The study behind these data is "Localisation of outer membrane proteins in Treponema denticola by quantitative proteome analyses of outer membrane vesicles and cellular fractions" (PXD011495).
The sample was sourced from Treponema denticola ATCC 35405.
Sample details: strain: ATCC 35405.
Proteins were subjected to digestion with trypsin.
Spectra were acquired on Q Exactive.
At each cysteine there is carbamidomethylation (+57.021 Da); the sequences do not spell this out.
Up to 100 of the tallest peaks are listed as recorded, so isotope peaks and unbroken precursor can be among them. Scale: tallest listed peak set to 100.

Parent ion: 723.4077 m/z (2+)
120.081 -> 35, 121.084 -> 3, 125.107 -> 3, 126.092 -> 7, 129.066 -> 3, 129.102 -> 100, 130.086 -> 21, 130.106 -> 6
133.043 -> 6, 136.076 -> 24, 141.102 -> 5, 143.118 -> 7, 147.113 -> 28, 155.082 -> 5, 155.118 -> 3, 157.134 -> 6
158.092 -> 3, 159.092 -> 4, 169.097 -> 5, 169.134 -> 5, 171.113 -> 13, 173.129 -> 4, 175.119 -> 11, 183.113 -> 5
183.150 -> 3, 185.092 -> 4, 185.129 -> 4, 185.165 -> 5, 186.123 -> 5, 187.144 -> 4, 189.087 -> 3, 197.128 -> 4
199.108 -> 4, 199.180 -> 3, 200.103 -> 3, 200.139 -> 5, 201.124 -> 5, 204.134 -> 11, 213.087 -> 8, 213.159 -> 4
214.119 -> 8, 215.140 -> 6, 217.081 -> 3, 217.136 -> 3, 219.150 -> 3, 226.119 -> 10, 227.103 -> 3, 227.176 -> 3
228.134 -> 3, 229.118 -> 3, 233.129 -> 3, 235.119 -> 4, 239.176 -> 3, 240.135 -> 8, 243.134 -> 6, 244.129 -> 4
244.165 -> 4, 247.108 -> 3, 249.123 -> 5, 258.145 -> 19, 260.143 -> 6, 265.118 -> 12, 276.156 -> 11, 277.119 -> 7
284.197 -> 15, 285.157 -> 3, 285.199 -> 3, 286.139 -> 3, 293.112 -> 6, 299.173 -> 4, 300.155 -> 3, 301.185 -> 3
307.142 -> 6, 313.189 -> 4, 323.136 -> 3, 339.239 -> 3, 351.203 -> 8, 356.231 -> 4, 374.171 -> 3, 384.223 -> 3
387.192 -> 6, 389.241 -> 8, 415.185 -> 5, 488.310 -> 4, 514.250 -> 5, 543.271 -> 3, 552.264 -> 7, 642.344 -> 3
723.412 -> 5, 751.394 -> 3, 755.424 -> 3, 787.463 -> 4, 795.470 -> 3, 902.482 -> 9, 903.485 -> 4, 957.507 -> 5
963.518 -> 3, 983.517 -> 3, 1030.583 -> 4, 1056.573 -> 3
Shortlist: {"[+42.0106]-KGGVVAQLVFEEK": 0.45}
Ion assignments: 147.113 (y1+), 276.156 (y2+), 552.264 (y4+), 963.518 (y8+), 171.113 (b1+), 228.134 (b2+), 285.157 (b3+), 384.223 (b4+), 795.470 (b8+), 129.102 (y1-H2O+), 130.086 (y1-NH3+), 258.145 (y2-H2O+), 387.192 (y3-H2O+), 389.241 (b8-H2O++), 143.118 (a1+), 200.139 (a2+), 356.231 (a4+), 214.119 (int GGV), 299.173 (int VAQ), 313.189 (int AQL), 120.081 (imm F), 121.084 (imm F isotope), 130.106 (y1-H2O+ isotope)